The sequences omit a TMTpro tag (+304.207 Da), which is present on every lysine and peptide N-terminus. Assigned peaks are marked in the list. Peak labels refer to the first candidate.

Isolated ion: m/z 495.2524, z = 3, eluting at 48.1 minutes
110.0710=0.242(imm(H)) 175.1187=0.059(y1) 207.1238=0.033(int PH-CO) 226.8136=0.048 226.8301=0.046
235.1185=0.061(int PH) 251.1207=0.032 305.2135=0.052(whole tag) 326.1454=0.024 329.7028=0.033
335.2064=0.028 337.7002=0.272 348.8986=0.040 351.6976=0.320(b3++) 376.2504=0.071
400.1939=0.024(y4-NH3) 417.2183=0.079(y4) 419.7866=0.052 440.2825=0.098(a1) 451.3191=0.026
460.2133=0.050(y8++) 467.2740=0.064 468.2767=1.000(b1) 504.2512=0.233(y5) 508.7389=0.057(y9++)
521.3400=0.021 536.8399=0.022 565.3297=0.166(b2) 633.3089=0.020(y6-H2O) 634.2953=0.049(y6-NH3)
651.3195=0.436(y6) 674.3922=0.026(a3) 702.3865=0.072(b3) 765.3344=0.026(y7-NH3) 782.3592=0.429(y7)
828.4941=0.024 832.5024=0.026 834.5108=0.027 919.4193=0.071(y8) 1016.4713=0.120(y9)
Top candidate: YPHMFSGGQR - 0.99
Formula: C60[13C]7H99N17[15N]2O17S | Theoretical neutral mass: 1482.7363 Da | Explained intensity: 81% | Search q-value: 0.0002

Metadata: The proteins were cleaved with trypsin. Note that the instrument was Orbitrap Fusion Lumos.